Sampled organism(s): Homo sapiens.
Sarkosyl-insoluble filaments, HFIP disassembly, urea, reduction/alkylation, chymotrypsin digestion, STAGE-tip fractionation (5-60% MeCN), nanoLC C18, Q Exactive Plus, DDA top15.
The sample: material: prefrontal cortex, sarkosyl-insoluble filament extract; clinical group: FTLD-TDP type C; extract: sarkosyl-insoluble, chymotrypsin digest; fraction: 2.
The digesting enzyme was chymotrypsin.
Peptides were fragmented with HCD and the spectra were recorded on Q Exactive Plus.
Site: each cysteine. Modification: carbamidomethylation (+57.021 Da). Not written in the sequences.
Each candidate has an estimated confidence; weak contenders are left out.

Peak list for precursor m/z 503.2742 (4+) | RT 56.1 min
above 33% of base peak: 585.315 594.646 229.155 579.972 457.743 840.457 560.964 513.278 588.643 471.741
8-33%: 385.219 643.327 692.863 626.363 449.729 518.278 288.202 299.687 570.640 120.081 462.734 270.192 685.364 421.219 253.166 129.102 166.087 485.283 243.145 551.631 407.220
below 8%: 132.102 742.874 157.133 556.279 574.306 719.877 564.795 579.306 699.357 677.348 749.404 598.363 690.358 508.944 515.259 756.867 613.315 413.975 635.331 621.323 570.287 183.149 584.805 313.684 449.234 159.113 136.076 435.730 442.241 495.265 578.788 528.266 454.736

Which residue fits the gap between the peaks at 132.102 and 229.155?
Subtraction gives 97.053, which matches the residue mass of proline (P) (97.053).

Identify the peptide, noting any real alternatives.
LRN[Deamidated]GALVDARAREEQTPL (confidence 99%)

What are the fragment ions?
  132.102 y1
  229.155 y2
  253.166 b2-NH3
  270.192 b2
  313.684 b6++
  385.219 b3
  407.220 y15++++
  442.241 b4
  485.283 a5
  495.265 b5-H2O
  513.278 b5
  518.278 b14+++
  560.964 b15+++
  594.646 b16+++
  598.363 a6
  626.363 b6
  643.327 y11++
  692.863 y12++
  749.404 y13++
  840.457 b8